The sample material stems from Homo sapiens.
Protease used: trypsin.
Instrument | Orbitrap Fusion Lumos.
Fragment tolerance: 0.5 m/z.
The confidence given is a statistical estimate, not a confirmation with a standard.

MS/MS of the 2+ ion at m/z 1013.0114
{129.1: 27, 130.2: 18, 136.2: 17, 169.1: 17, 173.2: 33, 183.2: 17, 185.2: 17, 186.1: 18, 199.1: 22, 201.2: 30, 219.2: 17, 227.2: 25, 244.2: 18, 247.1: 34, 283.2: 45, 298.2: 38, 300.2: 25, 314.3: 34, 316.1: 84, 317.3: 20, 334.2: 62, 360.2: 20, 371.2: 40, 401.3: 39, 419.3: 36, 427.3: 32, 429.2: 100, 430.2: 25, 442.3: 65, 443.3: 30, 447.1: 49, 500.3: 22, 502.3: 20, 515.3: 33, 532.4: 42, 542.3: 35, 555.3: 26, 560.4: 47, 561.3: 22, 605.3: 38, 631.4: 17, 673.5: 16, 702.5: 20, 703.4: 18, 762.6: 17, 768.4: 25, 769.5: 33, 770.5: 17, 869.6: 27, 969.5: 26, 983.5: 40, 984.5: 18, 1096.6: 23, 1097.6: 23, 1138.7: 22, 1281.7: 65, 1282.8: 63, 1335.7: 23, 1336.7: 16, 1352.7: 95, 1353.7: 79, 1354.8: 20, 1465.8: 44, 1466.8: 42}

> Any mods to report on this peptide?
The answer is no.

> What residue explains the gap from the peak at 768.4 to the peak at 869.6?
Between the peaks lies a gap of 101.2, matching threonine (T), for which the residue mass is 101.0.

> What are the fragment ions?
129.1 -> y1-H2O, 136.2 -> imm. Y, 219.2 -> a2, 247.1 -> b2, 316.1 -> b3-H2O, 334.2 -> b3, 429.2 -> b4-H2O, 430.2 -> b4-H2O isotope, 447.1 -> b4, 502.3 -> y4, 542.3 -> b5-H2O, 560.4 -> b5, 561.3 -> b5 isotope, 605.3 -> y5, 673.5 -> b6, 768.4 -> y6, 869.6 -> y7, 983.5 -> y8, 984.5 -> y8 isotope, 1096.6 -> y9, 1138.7 -> b11-H2O, 1281.7 -> y11, 1282.8 -> y11 isotope, 1335.7 -> y12-NH3, 1336.7 -> y12-NH3 isotope, 1352.7 -> y12, 1353.7 -> y12 isotope, 1465.8 -> y13, 1466.8 -> y13 isotope

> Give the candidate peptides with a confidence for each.
MDSLLIAGQINTYCQNIK
Certainty: 99%
Also possible: none close

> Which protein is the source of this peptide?
Eukaryotic translation initiation factor 3 subunit H (EIF3H, O15372), residues 314 to 331.

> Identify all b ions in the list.
b2, b3, b4, b5 and b6.

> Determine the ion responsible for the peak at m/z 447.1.
mz=447.1; ion=b4; description=the first 4 residues (MDSL), charge 1+

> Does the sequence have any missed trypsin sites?
There are none.